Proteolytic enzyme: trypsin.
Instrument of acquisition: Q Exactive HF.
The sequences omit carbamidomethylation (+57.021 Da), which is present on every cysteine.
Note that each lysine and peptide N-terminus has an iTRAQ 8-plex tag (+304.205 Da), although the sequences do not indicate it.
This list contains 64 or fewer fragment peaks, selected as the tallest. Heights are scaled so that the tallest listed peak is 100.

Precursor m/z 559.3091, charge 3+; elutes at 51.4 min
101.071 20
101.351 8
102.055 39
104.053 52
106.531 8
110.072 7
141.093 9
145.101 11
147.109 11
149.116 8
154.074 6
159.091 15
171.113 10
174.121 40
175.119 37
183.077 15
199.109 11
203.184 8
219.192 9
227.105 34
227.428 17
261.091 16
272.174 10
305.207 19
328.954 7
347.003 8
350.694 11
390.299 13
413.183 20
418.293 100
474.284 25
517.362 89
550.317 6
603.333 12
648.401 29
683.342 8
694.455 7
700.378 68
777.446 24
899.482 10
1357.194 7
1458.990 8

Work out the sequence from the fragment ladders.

Precursor m/z 559.3091, charge 3+, neutral mass 1674.905 Da.

y ions: C-terminus first, starting mass water plus a proton (19.018):
y1 175.119: +156.101 = R
y3 474.284: +299.165 = possibly L/I + W (order not shown)
y4 603.333: +129.049 = E
y5 700.378: +97.045 = P
y7 899.482: +199.104 = possibly A + Q (order not shown)
Going from the last y ion to the whole peptide (MH+): 776.43 = a stretch of undetermined residues

In the b series, reading runs from the N-terminus and begins at a proton (1.007):
b1 418.293: +417.286 = L/I with the terminal +304.21
b2 517.362: +99.069 = V
b3 648.401: +131.039 = M
b4 777.446: +129.045 = E

Partial sequence: LVME[199.104 Da]PE[299.165 Da]R. Mass does not tell L from I, so L stands for either.

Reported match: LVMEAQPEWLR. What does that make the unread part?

199.104 Da is AQ, whose residues add up to 199.096.
299.165 Da is WL, whose residues add up to 299.163.
Calculated mass 1674.907 Da; observed 1674.905 Da.

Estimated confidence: confident, 99%
Peaks accounted for: 175.119: y1, 474.284: y3, 603.333: y4, 700.378: y5, 350.694: y5²⁺, 899.482: y7, 418.293: b1, 517.362: b2, 648.401: b3, 777.446: b4, 683.342: y5-NH3, 390.299: a1, 199.109: int(PE-CO), 227.105: int(PE), 261.091: int(ME), 413.183: int(PEW), 101.071: imm. Q, 102.055: imm. E, 104.053: imm. M, 159.091: imm. W